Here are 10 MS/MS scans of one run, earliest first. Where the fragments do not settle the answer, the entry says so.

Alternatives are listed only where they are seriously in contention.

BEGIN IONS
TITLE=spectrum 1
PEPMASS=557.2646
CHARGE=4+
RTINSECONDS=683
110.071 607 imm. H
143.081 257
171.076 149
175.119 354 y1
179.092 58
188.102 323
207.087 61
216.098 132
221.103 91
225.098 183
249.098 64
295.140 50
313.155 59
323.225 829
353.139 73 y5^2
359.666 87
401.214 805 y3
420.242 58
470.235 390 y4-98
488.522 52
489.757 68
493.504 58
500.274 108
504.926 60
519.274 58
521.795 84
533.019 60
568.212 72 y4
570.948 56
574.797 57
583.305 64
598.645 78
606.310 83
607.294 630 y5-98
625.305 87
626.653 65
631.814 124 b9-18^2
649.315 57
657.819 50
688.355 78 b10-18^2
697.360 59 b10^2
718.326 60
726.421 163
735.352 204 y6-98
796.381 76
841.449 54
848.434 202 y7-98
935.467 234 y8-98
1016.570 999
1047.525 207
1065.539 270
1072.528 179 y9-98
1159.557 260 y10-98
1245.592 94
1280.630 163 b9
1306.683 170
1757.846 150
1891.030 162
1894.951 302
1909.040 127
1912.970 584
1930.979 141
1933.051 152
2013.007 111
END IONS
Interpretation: [TMTpro]-NTPSQHSHSIQHS[Phospho]PER
Estimated confidence: 99%
Chemical formula: C83[13C]7H142N29[15N]2O33P
Error: -0.3 ppm
Observed mass: 2225.029 Da
Residues the ladder does not order: N1-S9, P14-E15

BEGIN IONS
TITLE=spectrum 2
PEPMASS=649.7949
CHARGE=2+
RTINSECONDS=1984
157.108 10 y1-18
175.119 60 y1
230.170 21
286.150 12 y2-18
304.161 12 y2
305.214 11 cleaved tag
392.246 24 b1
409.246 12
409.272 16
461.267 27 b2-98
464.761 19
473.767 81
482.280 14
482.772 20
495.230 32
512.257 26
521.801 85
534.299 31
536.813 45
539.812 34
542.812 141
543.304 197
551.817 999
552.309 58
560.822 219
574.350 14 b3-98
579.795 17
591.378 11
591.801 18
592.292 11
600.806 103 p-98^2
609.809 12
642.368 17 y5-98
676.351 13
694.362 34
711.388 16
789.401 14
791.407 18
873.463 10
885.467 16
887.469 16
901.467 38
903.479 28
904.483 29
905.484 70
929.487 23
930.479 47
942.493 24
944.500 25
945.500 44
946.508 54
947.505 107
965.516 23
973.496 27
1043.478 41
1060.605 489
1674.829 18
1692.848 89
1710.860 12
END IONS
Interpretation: [TMTpro]-SS[Phospho]LS[Phospho]RER
Estimated confidence: 85%
Chemical formula: C40[13C]7H86N14[15N]2O22P2
Error: -0.1 ppm
Observed mass: 1297.575 Da
Residues the ladder does not order: S2-R5

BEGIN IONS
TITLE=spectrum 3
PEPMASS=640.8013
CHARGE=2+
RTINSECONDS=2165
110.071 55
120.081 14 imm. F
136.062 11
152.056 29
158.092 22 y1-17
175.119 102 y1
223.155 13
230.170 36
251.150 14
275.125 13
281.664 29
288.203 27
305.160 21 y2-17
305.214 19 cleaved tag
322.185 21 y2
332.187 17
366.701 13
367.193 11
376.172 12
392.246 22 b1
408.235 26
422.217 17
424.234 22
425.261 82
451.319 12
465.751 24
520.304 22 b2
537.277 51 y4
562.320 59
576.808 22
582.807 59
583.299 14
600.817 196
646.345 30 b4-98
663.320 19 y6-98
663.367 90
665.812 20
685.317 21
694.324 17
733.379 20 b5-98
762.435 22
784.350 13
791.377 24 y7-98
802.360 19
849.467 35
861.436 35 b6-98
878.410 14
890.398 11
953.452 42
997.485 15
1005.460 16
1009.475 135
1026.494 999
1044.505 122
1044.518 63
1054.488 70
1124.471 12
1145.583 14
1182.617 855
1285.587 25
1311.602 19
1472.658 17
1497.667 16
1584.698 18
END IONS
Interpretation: [TMTpro]-SQGS[Phospho]SQFR
Estimated confidence: 90%
Chemical formula: C44[13C]7H83N14[15N]2O20P
Error: -0.2 ppm
Observed mass: 1279.588 Da
Residues the ladder does not order: G3-S4, S5-Q6

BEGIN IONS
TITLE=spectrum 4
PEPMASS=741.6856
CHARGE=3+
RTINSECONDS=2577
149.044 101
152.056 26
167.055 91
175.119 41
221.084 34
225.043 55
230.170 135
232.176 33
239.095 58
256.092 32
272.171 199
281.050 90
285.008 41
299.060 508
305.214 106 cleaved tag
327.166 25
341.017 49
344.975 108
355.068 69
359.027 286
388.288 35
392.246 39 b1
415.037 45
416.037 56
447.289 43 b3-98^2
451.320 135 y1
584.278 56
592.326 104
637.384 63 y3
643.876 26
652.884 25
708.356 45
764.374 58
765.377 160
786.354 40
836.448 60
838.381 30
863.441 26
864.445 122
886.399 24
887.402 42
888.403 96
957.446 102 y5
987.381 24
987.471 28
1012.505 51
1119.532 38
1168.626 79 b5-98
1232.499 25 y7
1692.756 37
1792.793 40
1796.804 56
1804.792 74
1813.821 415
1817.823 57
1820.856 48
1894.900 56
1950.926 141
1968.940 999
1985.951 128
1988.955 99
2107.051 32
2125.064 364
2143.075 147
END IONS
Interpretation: [TMTpro]-SK[TMTpro]S[Phospho]C[Carbamidomethyl]DC[Carbamidomethyl]C[Carbamidomethyl]GEK[TMTpro]
Estimated confidence: 85%
Chemical formula: C68[13C]21H151N18[15N]6O32PS3
Error: -0.1 ppm
Observed mass: 2222.035 Da
Residues the ladder does not order: K2-S3, C4-D5, G8-E9

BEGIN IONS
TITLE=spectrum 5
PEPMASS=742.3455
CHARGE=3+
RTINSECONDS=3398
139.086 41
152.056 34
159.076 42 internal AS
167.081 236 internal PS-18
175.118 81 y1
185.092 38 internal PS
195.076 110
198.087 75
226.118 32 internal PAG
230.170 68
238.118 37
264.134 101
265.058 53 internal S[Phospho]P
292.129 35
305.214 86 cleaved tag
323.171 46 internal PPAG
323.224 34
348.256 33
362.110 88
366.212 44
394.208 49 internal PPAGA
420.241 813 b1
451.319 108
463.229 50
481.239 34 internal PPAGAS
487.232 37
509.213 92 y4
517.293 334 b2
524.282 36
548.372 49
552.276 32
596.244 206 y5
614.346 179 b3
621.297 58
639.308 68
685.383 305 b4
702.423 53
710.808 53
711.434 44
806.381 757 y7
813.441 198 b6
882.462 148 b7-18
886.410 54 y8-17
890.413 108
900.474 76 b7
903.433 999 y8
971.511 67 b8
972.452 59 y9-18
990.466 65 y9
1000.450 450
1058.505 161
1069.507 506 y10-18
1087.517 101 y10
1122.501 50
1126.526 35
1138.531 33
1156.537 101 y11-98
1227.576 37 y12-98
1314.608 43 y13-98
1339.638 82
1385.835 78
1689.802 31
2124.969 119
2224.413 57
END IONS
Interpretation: [TMTpro]-DPPAGASAS[Phospho]PSPPLSSC[Carbamidomethyl]SR
Estimated confidence: 95%
Chemical formula: C83[13C]7H147N24[15N]2O35PS
Error: -0.4 ppm
Observed mass: 2224.015 Da
Residues the ladder does not order: G5-A6, P13-L14, S16-S18

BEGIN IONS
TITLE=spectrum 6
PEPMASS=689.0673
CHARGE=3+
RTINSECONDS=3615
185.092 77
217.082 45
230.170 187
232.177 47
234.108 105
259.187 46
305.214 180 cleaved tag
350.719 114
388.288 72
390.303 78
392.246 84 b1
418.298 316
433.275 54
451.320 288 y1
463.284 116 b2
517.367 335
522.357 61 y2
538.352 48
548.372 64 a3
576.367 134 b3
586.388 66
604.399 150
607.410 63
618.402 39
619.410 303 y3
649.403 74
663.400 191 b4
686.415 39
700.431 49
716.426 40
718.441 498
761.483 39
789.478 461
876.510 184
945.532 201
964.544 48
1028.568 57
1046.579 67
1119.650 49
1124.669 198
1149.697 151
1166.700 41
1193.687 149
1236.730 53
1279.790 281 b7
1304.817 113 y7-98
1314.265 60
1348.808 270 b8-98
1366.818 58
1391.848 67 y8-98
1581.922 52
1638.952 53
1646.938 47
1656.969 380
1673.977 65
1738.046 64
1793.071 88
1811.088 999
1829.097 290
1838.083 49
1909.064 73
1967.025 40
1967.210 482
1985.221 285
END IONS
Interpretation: [TMTpro]-SALSPSK[TMTpro]S[Phospho]PAK[TMTpro]
Estimated confidence: 95%
Other contenders: [TMTpro]-SALSPS[Phospho]K[TMTpro]SPAK[TMTpro] [5%]
Chemical formula: C70[13C]21H157N16[15N]6O28P
Error: -0.1 ppm
Observed mass: 2064.180 Da
Residues the ladder does not order: P5-K7

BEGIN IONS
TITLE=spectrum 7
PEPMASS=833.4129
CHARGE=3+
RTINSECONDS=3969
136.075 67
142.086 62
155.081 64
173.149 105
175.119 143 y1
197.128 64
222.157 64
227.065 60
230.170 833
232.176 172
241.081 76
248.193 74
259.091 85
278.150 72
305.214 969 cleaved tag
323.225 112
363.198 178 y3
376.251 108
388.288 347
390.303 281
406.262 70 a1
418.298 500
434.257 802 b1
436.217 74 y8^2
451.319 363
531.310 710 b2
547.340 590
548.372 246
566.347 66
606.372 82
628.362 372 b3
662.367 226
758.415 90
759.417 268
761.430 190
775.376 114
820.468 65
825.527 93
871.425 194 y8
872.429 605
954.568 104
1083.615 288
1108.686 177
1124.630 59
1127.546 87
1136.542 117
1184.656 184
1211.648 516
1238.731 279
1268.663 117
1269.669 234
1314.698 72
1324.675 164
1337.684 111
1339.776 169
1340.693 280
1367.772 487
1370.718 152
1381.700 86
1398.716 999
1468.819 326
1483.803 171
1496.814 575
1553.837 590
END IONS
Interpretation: [TMTpro]-EPPPPQT[Phospho]LGAPGTPPQADSTR
Estimated confidence: 55%
Other contenders: [TMTpro]-EPPPPQTLGAPGT[Phospho]PPQADSTR [30%]
Observed mass: 2497.217 Da

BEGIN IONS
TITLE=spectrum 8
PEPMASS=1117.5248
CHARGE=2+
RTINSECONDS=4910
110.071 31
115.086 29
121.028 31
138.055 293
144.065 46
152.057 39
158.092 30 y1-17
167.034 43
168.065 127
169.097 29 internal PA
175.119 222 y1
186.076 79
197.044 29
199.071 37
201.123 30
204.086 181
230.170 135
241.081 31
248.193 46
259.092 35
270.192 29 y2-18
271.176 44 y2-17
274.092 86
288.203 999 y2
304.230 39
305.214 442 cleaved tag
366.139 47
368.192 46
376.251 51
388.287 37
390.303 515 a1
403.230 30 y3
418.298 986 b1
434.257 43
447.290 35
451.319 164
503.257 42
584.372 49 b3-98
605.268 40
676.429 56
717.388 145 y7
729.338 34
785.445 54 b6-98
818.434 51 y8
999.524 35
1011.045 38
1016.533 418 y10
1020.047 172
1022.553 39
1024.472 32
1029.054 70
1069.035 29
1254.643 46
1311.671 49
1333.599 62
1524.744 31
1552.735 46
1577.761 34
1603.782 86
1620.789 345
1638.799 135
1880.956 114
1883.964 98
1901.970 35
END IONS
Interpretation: [TMTpro]-LPS[Phospho]GSGPAS[Phospho]PTTGSAVDIR
Estimated confidence: 70%
Other contenders: [TMTpro]-LPSGS[Phospho]GPAS[Phospho]PTTGSAVDIR [30%]
Observed mass: 2233.035 Da

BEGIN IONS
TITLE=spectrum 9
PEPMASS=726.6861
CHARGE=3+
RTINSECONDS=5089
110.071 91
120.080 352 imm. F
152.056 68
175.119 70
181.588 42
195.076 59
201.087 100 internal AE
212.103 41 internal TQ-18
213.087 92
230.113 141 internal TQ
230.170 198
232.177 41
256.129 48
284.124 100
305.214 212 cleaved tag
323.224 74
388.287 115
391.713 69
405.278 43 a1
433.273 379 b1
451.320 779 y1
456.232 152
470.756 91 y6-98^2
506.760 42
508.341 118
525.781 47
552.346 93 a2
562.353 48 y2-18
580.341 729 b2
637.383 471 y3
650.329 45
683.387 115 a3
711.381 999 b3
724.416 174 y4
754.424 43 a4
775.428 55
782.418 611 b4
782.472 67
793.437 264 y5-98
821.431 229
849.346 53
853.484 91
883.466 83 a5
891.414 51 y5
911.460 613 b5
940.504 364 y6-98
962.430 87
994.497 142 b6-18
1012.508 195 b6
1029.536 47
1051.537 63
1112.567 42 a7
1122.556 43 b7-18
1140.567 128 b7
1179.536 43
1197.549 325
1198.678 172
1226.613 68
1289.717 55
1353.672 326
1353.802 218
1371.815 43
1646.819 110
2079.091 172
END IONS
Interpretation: [TMTpro]-QFMAETQFS[Phospho]SGEK[TMTpro]
Estimated confidence: 98%
Chemical formula: C80[13C]14H147N18[15N]4O32PS
Error: +0.2 ppm
Observed mass: 2177.036 Da
Residues the ladder does not order: G11-E12

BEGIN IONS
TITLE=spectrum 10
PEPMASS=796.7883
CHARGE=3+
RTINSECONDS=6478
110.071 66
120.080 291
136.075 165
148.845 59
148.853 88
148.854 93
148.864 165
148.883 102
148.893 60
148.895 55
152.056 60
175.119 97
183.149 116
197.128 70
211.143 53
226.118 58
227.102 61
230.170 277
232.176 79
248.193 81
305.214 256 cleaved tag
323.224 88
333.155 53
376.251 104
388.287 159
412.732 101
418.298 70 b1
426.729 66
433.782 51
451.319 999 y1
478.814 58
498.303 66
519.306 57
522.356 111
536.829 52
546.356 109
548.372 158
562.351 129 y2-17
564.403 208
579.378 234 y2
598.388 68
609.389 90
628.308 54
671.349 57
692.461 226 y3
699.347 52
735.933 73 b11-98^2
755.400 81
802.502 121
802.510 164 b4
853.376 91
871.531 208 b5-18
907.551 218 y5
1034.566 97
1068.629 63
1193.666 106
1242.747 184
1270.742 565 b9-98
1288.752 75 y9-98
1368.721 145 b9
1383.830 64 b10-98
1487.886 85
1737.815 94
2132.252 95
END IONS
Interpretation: [TMTpro]-IRIDSLS[Phospho]AQLSQLQK[TMTpro]
Estimated confidence: 85%
Other contenders: [TMTpro]-IRIDS[Phospho]LSAQLSQLQK[TMTpro] [15%]
Chemical formula: C89[13C]14H181N24[15N]4O33P
Error: -0.2 ppm
Observed mass: 2387.343 Da
Residues the ladder does not order: R2-D4, S5-Q9, S11-Q12

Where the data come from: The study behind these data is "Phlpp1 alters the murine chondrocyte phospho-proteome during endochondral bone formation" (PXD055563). Sample organism: Mus musculus. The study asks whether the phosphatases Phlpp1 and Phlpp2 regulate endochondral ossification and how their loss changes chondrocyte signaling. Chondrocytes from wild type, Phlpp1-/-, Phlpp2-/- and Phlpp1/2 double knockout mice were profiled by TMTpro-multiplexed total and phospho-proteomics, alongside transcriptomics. The sample: material: chondrocytes; extract: phosphopeptide enriched (Fe-NTA); fraction: 11. For digestion, trypsin was used. Which instrument? Orbitrap Fusion Lumos.